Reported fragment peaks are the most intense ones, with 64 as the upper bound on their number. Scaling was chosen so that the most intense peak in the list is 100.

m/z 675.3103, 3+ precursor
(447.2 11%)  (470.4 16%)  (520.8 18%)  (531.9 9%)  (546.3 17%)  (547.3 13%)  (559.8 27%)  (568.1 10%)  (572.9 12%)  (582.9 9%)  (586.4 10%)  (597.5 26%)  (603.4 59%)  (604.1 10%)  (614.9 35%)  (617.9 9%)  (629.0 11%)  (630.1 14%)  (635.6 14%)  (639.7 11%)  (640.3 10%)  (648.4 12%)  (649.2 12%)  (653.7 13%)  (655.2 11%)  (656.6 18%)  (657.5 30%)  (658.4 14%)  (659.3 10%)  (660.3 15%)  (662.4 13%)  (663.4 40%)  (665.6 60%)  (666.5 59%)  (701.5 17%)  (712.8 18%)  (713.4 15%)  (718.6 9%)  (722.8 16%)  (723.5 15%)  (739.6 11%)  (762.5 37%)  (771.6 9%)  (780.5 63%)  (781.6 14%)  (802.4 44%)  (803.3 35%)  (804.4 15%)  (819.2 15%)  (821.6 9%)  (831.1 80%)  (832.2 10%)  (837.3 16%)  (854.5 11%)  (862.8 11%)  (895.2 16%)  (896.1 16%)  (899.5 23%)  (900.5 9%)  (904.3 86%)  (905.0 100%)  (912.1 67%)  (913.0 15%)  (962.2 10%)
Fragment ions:
- y_10²⁺, 586.4
- y_11²⁺, 614.9
- y_12²⁺, 665.6
- y_13²⁺, 722.8
- y_14²⁺, 780.5
- y_15²⁺, 831.1
- y_16²⁺, 904.3
- y_16³⁺, 603.4
- y_17²⁺, 962.2
- b_12²⁺, 648.4
- b_4-H2O or y_4-NH3, 447.2
- y_9²⁺ or y_14³⁺, 520.8
Leading candidate: TDFTDDTGMTPLQHAAFR (confident)
PTMs: none | Chemical formula: C87H130N24O30S | Monoisotopic mass: 2022.9105 Da | Intensity explained: 31% | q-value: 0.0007 | Order not fixed by the main ion series: M9-L12, Q13-R18

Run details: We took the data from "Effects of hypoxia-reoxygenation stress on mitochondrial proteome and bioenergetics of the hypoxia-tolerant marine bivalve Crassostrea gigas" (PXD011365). In terms of species, the sample is from Magallana gigas. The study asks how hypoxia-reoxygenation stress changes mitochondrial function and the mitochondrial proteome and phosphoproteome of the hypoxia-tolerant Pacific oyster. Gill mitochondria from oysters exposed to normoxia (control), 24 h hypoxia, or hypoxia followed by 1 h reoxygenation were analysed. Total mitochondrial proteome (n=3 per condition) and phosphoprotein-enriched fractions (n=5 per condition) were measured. Sample conditions: material: gill mitochondria; extract: phosphoprotein-enriched mitochondrial proteins. The digest was prepared with trypsin. MS2 resolution: low (0.5 m/z tolerance).